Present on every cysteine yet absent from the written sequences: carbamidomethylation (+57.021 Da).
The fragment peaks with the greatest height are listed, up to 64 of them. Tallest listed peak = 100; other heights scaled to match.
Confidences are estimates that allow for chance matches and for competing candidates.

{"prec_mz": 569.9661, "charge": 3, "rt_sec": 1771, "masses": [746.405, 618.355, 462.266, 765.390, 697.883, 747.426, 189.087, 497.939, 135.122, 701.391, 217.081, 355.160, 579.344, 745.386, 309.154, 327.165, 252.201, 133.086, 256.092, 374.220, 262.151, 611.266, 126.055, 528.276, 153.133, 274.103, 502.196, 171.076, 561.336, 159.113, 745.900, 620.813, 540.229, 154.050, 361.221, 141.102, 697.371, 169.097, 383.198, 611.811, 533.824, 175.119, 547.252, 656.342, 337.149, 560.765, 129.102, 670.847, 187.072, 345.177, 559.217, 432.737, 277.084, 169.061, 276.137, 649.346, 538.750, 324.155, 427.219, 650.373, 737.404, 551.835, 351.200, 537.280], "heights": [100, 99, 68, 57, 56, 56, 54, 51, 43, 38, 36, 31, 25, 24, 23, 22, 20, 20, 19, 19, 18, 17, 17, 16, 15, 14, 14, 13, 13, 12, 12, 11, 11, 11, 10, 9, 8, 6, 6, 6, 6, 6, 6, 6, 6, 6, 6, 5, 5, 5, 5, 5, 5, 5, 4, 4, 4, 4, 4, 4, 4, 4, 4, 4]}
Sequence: SEPPESEAK[Label:13C(6)]PAPTEVK[Label:13C(6)]
Estimated confidence: high, 99%
Close rivals: n/a
PTMs: a heavy SILAC label on K9 and a heavy SILAC label on K16; Theoretical neutral mass: 1706.8766 Da; Mass error: -0.0 ppm; Share of listed intensity explained: 44%; From protein: Neural cell adhesion molecule 1 (Ncam1, P13595); Residues: 1084-1099; Stretches of unproven order: S1-E2, S6-K9, P12-E14
What each peak is: 746.405 y14^2, 697.883 y13^2, 747.426 y7, 189.087 a2, 497.939 y14^3, 135.122 y1-H2O, 217.081 b2, 579.344 y5, 252.201 y2, 374.220 y7^2, 611.266 internal PPESEA, 153.133 y1, 561.336 y5-H2O, 540.229 b5, 649.346 y12^2, 324.155 internal EPP, 427.219 internal PTEV, 650.373 y6, 737.404 y14-H2O^2

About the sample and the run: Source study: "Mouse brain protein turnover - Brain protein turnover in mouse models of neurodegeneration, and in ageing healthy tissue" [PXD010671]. The sample was sourced from Mus musculus. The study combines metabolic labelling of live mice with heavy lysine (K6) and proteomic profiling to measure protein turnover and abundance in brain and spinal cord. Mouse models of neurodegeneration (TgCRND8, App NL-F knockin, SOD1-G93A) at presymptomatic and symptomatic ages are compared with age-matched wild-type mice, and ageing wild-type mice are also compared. The sample: medium: heavy lysine (13C6-lysine) diet. Protease: trypsin. Instrument used: Q Exactive. Fragmentation used: HCD.